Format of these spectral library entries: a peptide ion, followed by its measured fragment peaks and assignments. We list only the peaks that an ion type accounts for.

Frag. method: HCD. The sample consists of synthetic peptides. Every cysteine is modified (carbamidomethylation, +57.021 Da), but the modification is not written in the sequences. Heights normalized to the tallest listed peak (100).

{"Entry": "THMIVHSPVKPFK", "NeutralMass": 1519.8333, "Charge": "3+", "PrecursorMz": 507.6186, "ions": [[110.0714,100,"imm(H)"],[120.0809,53,"imm(F)"],[129.1024,80,"y1-H2O"],[130.0865,21,"y1-NH3"],[147.1129,31,"y1"],[169.1336,14,"PV-CO internal"],[197.1284,24,"PV internal"],[211.1192,8,"a2"],[217.1354,31,"MI-CO internal"],[225.0982,10,"HS internal"],[228.1702,8,"VK internal"],[237.1341,7,"VH internal"],[239.1138,66,"b2"],[245.1303,25,"MI internal"],[269.1050,7,"HM internal"],[284.1599,9,"SPV internal"],[294.1817,14,"y2"],[325.2237,14,"PVK internal"],[358.2292,12,"y6 2+"],[360.1867,17,"b6 2+"],[370.1544,42,"b3"],[373.2234,12,"y3-H2O"],[391.2342,67,"y3"],[403.7019,8,"b7 2+"],[412.2570,8,"SPVK internal"],[461.2697,8,"y8-H2O 2+"],[470.2774,8,"y8 2+"],[481.2582,17,"HMIV internal"],[483.2389,30,"b4"],[501.3214,7,"y4-H2O"],[519.3298,18,"y4"],[554.3132,9,"a5"],[564.2994,7,"b5-H2O"],[582.3055,31,"b5"],[715.4504,33,"y6"],[802.4854,16,"y7"]]}
Conf.: firm, 99%

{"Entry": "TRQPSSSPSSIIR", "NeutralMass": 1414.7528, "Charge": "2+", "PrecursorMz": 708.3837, "ions": [[101.0705,10,"imm(Q)"],[112.0865,5,"imm(R-NH3)"],[158.0917,6,"y1-NH3"],[175.1190,61,"y1"],[226.1167,5,"QP internal"],[241.1292,58,"b2-NH3"],[254.1132,10,"PSS-H2O internal"],[258.1560,39,"b2"],[271.1760,15,"y2-NH3"],[272.1226,6,"PSS internal"],[358.2186,10,"a3"],[369.1867,15,"b3-NH3"],[386.2151,17,"b3"],[570.8070,8,"y11-H2O 2+"],[571.3034,9,"y11-H2O 2+ 13C"],[649.3461,6,"y12-NH3 2+"],[649.8440,7,"y12-NH3 2+ 13C"],[657.8603,9,"y12 2+"],[672.4042,24,"y6"],[699.3807,29,"prec-H2O 2+"],[716.3677,8,"a7"],[744.3610,20,"b7"],[759.4326,14,"y7"],[846.4702,11,"y8"],[933.5048,15,"y9"],[987.4844,6,"a10"],[997.4684,17,"b10-H2O"],[1013.5293,7,"y10-NH3"],[1015.4770,22,"b10"],[1030.5542,100,"y10"],[1100.5671,24,"a11"],[1128.5720,16,"b11"],[1141.5941,19,"y11-NH3"],[1158.6127,27,"y11"],[1213.6522,17,"a12"],[1241.6490,9,"b12"]]}
Conf.: firm, 99%

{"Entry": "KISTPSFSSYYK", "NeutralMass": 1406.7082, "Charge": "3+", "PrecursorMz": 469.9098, "ions": [[120.0809,100,"imm(F)"],[129.1023,37,"y1-H2O"],[130.0864,12,"y1-NH3"],[136.0758,56,"imm(Y)"],[147.0770,2,"y2-NH3 2+"],[147.1129,22,"y1"],[157.0969,3,"PS-CO internal"],[167.0817,5,"PS-H2O internal"],[183.1129,2,"IS-H2O internal"],[185.0918,5,"PS internal"],[201.1233,18,"IS internal"],[207.1126,7,"SF-CO internal"],[214.1912,3,"a2"],[217.0983,2,"SF-H2O internal"],[223.1077,9,"SY-CO internal"],[224.1752,3,"b2-H2O"],[235.1077,6,"SF internal"],[242.1860,4,"b2"],[251.1026,6,"SY internal"],[292.1652,6,"y2-H2O"],[310.1760,41,"y2"],[320.1239,17,"SSY-H2O internal"],[329.2184,3,"b3"],[338.1354,8,"SSY internal"],[402.2714,9,"a4"],[412.2556,12,"b4-H2O"],[430.2657,27,"b4"],[473.2431,11,"y3"],[560.2692,15,"y4"],[596.3404,12,"b6-H2O"],[614.3511,9,"b6"],[629.2877,2,"y5-H2O"],[647.3030,29,"y5"],[794.3702,9,"y6"],[881.4064,5,"y7"]]}
Conf.: firm, 99%

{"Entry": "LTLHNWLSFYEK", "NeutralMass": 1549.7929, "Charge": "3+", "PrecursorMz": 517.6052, "ions": [[110.0714,3,"imm(H)"],[120.0809,5,"imm(F)"],[129.1023,4,"y1-H2O"],[136.0758,5,"imm(Y)"],[147.1129,7,"y1"],[159.0918,4,"imm(W)"],[187.1441,17,"a2"],[207.1127,4,"SF-CO internal"],[215.1390,12,"b2"],[235.1069,3,"SF internal"],[251.1504,9,"LH internal"],[258.1450,5,"y2-H2O"],[276.1552,8,"y2"],[293.1137,3,"YE internal"],[293.6467,3,"y4 2+"],[337.1633,3,"y5 2+"],[352.1982,5,"TLH internal"],[365.1933,3,"LHN internal"],[374.2013,4,"b6-H2O 2+"],[374.6952,3,"b6-NH3 2+"],[383.2057,11,"b6 2+"],[398.1704,4,"SFY internal"],[439.2185,19,"y3"],[466.2383,3,"TLHN internal"],[483.2639,2,"b8 2+"],[511.6015,5,"prec-H2O 3+"],[511.9352,6,"prec-H2O 3+ 13C"],[527.2144,2,"SFYE internal"],[579.3264,5,"b5"],[586.2870,16,"y4"],[612.2958,30,"y9 2+"],[659.8328,3,"y10-H2O 2+"],[660.3289,4,"y10-NH3 2+"],[668.8378,34,"y10 2+"],[673.3188,100,"y5"],[710.3564,6,"y11-H2O 2+"],[710.8536,8,"y11-NH3 2+"],[719.3618,55,"y11 2+"],[737.4080,4,"a6"],[747.3929,4,"b6-H2O"],[765.4046,30,"b6"],[786.4030,15,"y6"],[878.4883,3,"b7"],[972.4846,5,"y7"],[1086.5249,11,"y8"]]}
Conf.: firm, 99%

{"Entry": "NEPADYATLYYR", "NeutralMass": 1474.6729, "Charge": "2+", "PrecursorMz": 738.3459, "ions": [[102.0551,8,"imm(E)"],[136.0757,4,"imm(Y)"],[141.1024,23,"PA-CO internal"],[169.0972,23,"PA internal"],[175.1190,12,"y1"],[216.0978,50,"a2"],[226.0820,22,"b2-H2O"],[227.0658,2,"b2-NH3"],[244.0927,25,"b2"],[251.1019,2,"DY-CO internal"],[279.0977,3,"DY internal"],[284.1239,50,"PAD internal"],[321.1562,3,"y2-NH3"],[324.1190,2,"b3-NH3"],[338.1819,10,"y2"],[341.1464,6,"b3"],[350.1358,2,"ADY internal"],[395.1556,6,"b4-NH3"],[447.1873,11,"PADY internal"],[484.2186,3,"y3-NH3"],[501.2451,19,"y3"],[510.1879,2,"b5-NH3"],[518.2252,8,"PADYA internal"],[607.7946,6,"y10-H2O 2+"],[614.3289,16,"y4"],[616.8006,38,"y10 2+"],[619.2722,3,"PADYAT internal"],[715.3770,42,"y5"],[768.4062,2,"y6-H2O"],[786.4143,54,"y6"],[932.4578,2,"y7-NH3"],[949.4772,55,"y7"],[1046.4961,3,"y8-H2O"],[1064.5045,61,"y8"],[1135.5417,48,"y9"],[1214.5851,2,"y10-H2O"],[1215.5757,4,"y10-NH3"],[1232.5945,100,"y10"]]}
Conf.: firm, 99%